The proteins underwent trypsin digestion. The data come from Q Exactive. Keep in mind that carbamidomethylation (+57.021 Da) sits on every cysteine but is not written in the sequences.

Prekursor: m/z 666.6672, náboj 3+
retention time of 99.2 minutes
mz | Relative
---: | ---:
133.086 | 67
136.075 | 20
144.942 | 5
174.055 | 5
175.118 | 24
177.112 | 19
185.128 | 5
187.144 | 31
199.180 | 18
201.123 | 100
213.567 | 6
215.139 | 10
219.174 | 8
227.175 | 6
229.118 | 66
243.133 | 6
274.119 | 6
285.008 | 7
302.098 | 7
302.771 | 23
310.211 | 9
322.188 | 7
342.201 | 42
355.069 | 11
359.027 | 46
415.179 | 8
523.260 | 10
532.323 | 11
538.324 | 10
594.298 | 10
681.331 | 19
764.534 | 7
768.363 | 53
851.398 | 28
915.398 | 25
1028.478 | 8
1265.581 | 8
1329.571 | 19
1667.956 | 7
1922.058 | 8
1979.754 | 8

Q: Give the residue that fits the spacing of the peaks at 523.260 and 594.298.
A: The gap is 71.038, which matches alanine (A), residue mass 71.037.

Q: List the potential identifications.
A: DILLTIGDEIM[Oxidation]SSANSFR
Confidence: very strong, 99%

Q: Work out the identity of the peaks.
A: y1 at 175.118, internal LT-CO at 187.144, internal IL-CO at 199.180, a2 at 201.123, internal LT at 215.139, internal IL at 227.175, b2 at 229.118, internal EI at 243.133, internal GDE at 302.098, y2 at 322.188, b3 at 342.201, internal IGDE at 415.179, y4 at 523.260, b5-H2O at 538.324, y5 at 594.298, y6 at 681.331, y7 at 768.363, y8-CH4SO at 851.398, y8 at 915.398, y9 at 1028.478, y12-CH4SO at 1265.581, y12 at 1329.571

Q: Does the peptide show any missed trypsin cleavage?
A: No site was missed.

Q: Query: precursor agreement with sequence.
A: Error in ppm: +1.1 (calculated m/z 666.6665).

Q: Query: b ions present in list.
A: b2 and b3.

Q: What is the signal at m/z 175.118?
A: mz=175.118; ion=y1; description=the last residue (R), charge 1+